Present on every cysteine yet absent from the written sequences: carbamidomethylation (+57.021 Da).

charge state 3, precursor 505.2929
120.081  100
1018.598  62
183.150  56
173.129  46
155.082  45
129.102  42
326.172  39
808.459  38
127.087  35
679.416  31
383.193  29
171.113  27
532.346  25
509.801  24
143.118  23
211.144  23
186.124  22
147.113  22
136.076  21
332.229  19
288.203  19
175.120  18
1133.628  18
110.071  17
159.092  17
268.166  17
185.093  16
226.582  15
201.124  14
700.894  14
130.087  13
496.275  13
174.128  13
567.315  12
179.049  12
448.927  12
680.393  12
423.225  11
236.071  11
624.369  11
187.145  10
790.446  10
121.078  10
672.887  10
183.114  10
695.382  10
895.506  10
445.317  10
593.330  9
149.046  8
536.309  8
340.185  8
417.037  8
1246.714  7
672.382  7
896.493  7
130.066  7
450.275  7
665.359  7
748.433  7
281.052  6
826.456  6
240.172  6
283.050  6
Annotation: 147.11: y1 | 332.23: y3 | 445.32: y4 | 532.35: y5 | 679.42: y6 | 808.46: y7 | 1018.60: y9 | 509.80: y9²⁺ | 1133.63: y10 | 567.32: y10²⁺ | 1246.71: y11 | 672.38: y12²⁺ | 700.89: y13²⁺ | 171.11: b2 | 268.17: b3 | 496.28: b5 | 593.33: b6 | 129.10: y1-H2O | 130.09: y1-NH3 | 790.45: y7-H2O | 143.12: a2 | 240.17: a3 | 127.09: int. GP-CO | 155.08: int. GP | 173.13: int. SL-CO | 183.11: int. SL-H2O | 183.15: int. PL-CO | 186.12: int. GK | 201.12: int. SL | 211.14: int. PL | 326.17: int. PLD | 340.19: int. PLE | 383.19: int. GPLD | 423.23: int. PLDP | 536.31: int. PLDPL | 120.08: immonium F | 672.89: y12²⁺ isotope
Top hit: IGPLDPLEFSLGKK (very strong, 99%)
Calculated mass: 1512.8552 Da; Mass error: +1.1 ppm; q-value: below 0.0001; Observed mass: 1512.857 Da; Stretches of unproven order: G12-K13

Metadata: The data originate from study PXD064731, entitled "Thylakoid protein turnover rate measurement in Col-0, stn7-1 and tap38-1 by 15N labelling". Organism of origin: Arabidopsis thaliana. Recorded for this sample: strain: Col-0; genotype: wild type; treatment: 15N metabolic labelling. Enzyme: trypsin. These are HCD spectra acquired on Orbitrap Exploris 240.